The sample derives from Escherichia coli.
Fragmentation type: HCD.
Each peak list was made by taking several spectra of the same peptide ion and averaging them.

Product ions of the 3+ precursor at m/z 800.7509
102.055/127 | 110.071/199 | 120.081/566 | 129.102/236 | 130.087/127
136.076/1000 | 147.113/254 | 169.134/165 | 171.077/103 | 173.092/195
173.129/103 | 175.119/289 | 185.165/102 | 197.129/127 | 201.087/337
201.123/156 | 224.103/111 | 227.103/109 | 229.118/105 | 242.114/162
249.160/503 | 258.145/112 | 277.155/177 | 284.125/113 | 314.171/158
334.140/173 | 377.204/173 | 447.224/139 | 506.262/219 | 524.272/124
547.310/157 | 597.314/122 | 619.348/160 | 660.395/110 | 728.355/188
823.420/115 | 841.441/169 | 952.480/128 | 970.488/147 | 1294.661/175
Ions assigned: 175.119: y1 +R; 597.314: y5; 728.355: y6 +M; 841.441: y7 +I; 1294.661: y12; 201.087: b2 +AE; 314.171: b3 +I; 173.092: a2; 284.125: int PAD; 102.055: imm(E); 110.071: imm(H); 120.081: imm(F)
Top candidate: AEIVAGSEHIVPADAVIMAFGFR, probability 90%
Formula: C109H170N28O31S
Matched intensity: 33%
Protein match: Glutamate synthase [NADPH] small chain (gltD, P09832)
Residues: 380-402
Stretches of unproven order: A1-E2, V4-V11, P12-V16, A19-F22